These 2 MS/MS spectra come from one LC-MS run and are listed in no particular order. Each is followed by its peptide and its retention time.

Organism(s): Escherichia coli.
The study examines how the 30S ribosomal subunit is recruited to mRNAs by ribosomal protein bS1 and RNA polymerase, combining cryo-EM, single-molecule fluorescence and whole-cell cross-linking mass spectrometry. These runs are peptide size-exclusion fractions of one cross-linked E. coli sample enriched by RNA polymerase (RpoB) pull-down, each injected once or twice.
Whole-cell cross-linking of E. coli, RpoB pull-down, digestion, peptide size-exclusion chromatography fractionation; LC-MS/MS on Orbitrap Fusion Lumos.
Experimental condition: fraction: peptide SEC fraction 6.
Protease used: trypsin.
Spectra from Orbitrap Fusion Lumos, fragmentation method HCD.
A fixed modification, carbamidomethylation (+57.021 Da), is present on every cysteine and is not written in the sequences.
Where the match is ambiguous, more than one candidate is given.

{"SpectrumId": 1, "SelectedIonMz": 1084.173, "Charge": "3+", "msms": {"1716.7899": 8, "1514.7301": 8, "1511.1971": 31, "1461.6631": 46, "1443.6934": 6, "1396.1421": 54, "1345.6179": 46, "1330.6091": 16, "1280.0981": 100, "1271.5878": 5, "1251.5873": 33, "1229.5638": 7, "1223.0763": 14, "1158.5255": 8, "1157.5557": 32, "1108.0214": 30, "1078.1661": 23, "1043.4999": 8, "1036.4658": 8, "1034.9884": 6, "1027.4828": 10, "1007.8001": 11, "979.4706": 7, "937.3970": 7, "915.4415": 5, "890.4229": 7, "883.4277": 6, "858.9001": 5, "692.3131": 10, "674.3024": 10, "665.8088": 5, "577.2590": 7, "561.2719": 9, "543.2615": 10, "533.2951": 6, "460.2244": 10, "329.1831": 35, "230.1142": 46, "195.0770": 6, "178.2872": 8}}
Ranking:
#1 TQVMTMGGMVEQQLSDAITAMHNQDSDLAK	0.99
Matched peaks: 230.11 (b2), 329.18 (b3), 460.22 (b4), 533.30 (y5), 543.26 (b5-H2O), 561.27 (b5), 665.81 (y12++), 674.30 (b6-H2O), 692.31 (b6), 858.90 (y16++), 890.42 (y8), 915.44 (y17++), 937.40 (b9), 979.47 (y18++), 1007.80 (y28+++), 1027.48 (y9), 1034.99 (y19-NH3++), 1036.47 (b10), 1043.50 (y19++), 1078.17 (parent-H2O+++), 1108.02 (y20++), 1157.56 (y21++), 1158.53 (y10), 1223.08 (y22++), 1229.56 (y11), 1251.59 (y23++), 1271.59 (y24-NH3++), 1280.10 (y24++), 1330.61 (y12), 1345.62 (y25++), 1396.14 (y26++), 1443.69 (y13), 1461.66 (y27++), 1511.20 (y28++), 1514.73 (y14), 1716.79 (y16)
RT: 62.8 min

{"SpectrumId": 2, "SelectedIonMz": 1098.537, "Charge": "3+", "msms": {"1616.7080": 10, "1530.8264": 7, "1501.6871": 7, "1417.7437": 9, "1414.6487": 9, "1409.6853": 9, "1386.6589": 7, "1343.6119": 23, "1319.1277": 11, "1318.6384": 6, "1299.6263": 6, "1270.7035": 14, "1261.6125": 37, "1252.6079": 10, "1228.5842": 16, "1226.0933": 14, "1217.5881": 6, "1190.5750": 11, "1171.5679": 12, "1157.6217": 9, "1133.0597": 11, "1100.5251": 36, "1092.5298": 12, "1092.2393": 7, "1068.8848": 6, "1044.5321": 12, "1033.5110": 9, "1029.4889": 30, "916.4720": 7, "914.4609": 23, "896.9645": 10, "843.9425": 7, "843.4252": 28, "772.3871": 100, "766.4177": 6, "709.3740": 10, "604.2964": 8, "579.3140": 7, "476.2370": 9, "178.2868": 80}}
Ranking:
#1 VSVGDKTQTGALIM[+15.9949]IFDSADGAADAAPAQAEEK	0.99
Matched peaks: 476.24 (y4), 579.31 (b12++), 604.30 (y5), 709.37 (b14++), 772.39 (y7), 843.43 (y8), 896.96 (b17++), 914.46 (y9), 916.47 (b9), 1029.49 (y10), 1033.51 (b20++), 1044.53 (b11), 1092.53 (parent-H2O+++), 1100.53 (y11), 1133.06 (b23++), 1157.62 (b12), 1171.57 (y12), 1190.58 (b24++), 1217.59 (b25-NH3++), 1226.09 (b25++), 1228.58 (y13), 1252.61 (b26-H2O++), 1261.61 (b26++), 1270.70 (b13), 1343.61 (y14), 1409.69 (b29++), 1414.65 (y15), 1417.74 (b14), 1501.69 (y16), 1530.83 (b15), 1616.71 (y17)
RT: 39.9 min